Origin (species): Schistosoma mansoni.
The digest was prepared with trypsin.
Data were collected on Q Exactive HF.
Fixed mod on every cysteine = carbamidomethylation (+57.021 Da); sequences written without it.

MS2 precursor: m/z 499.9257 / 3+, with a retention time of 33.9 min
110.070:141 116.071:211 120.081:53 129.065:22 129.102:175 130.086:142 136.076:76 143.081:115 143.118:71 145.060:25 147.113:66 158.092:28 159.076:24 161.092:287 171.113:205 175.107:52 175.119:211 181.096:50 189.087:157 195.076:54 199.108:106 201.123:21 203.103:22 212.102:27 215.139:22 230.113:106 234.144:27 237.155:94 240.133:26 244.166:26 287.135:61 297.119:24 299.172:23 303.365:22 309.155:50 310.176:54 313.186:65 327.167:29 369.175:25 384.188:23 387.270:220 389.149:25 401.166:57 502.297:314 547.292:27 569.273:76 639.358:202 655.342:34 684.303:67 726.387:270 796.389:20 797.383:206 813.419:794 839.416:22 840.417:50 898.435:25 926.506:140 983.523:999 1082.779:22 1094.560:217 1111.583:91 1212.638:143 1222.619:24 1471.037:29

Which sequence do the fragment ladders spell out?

Taking the precursor at m/z 499.9257 with its charge of 3+, we get a neutral mass of 1496.755 Da.

y fragments, read from the C-terminus, starting with one water and one proton (19.018):
y1 175.119: +156.101 = R
y3 387.270: +212.151 = a mass that would fit L/I + V
y4 502.297: +115.027 = D
y5 639.358: +137.061 = H
y6 726.387: +87.029 = S
y7 813.419: +87.032 = S
y8 926.506: +113.087 = L/I
y9 983.523: +57.017 = G
y10 1111.583: +128.060 = Q
y11 1212.638: +101.055 = T
How far from the last y ion to MH+? 285.12 = a mass that would fit E + R

So far the sequence reads <285.12>TQGLSSHD<212.151>R, with masses in place of the unread parts. L is written for L/I.

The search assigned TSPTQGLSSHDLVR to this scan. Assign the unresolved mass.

TSP weighs 285.132, for the gap of 285.12.
LV weighs 212.152, for the gap of 212.151.
The peptide's calculated mass is 1496.758 Da.

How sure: 0.99
Ions assigned:
175.12	y1
387.27	y3
502.30	y4
639.36	y5
726.39	y6
813.42	y7
926.51	y8
983.52	y9
1111.58	y10
1212.64	y11
655.34	y12(2+)
189.09	b2
158.09	y1-17
796.39	y7-17
1094.56	y10-17
547.29	y10-18(2+)
369.18	b4-18
161.09	a2
143.12	int(GL-28)
171.11	int(GL)
181.10	int(PT-18)
199.11	int(PT)
201.12	int(LS)
212.10	int(TQ-18)
230.11	int(TQ)
287.14	int(TQG)
299.17	int(QGL)
309.16	int(PTQ-18)
327.17	int(PTQ)
384.19	int(PTQG)
110.07	H immonium
Looks chimeric with: TTLDCVYK (2+, m/z 500.24): y1 147.11, b2 203.10, y2 310.18, y4 569.27, y5 684.30, y6 797.38, y7 898.44